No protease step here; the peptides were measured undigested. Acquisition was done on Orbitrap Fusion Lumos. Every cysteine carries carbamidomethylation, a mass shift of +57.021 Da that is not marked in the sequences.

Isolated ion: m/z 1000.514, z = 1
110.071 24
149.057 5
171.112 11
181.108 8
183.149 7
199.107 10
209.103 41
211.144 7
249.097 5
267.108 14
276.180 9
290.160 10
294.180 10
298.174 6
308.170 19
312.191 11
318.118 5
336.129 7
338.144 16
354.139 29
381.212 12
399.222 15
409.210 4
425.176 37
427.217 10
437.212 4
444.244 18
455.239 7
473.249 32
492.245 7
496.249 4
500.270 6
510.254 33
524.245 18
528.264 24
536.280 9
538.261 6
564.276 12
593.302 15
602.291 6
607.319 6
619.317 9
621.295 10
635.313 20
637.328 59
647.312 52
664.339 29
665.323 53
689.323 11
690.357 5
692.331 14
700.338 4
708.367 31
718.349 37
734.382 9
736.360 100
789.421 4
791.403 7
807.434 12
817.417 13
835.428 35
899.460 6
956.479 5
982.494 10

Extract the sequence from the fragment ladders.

Taking the precursor at m/z 1000.514 with its charge of 1+, we get a neutral mass of 999.507 Da.

We read the y series from the C-terminus, starting from water plus a proton (19.018):
y? 473.249: +454.231 = residues not identified by this step
y? 602.291: +129.042 = E
y? 689.323: +87.032 = S
y? 899.460: +210.137 = a gap (could be L/I + P, in either order)
Spacing between the final y ion and MH+: 101.05 = T

b series read N-terminus first; origin at a proton (1.007):
b2 199.107: +198.100 = a gap (could be P + T, in either order)
b3 312.191: +113.084 = L/I
b4 399.222: +87.031 = S
b5 528.264: +129.042 = E
b6 665.323: +137.059 = H
b7 736.360: +71.037 = A
b8 835.428: +99.068 = V
Gap from the last b ion to MH+ - H2O: 147.08 = F

The complement of y 899.460 lies 97.05 from b 199.107: P

The matching sequence is TPISEHAVF, which has a calculated mass of 999.503 Da. The mass differences alone cannot distinguish L from I.

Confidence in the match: very strong, 99%
Peak identities: b7 at 736.360, a6 at 637.328, b6 at 665.323, b6-H2O at 647.312, HA internal at 209.103, SEHA internal at 425.176, b7-H2O at 718.349, b8 at 835.428, b5-H2O at 510.254, y4 at 473.249, a7 at 708.367, SEH internal at 354.139, b5 at 528.264, imm H at 110.071, PISEHA internal at 635.313, HAV internal at 308.170, EHA internal at 338.144, b4 at 399.222, EH internal at 267.108, b8-H2O at 817.417, a8 at 807.434, PISEH internal at 564.276, b4-H2O at 381.212, y6 at 689.323, a2 at 171.112, b3 at 312.191, b2 at 199.107, p-H2O at 982.494, PISE internal at 427.217, HA-CO internal at 181.108, SEH-H2O internal at 336.129, y4-H2O at 455.239, PI-CO internal at 183.149, PI internal at 211.144, y8 at 899.460, y5 at 602.291, PIS internal at 298.174, a5 at 500.270, EH-H2O internal at 249.097, EHAV internal at 437.212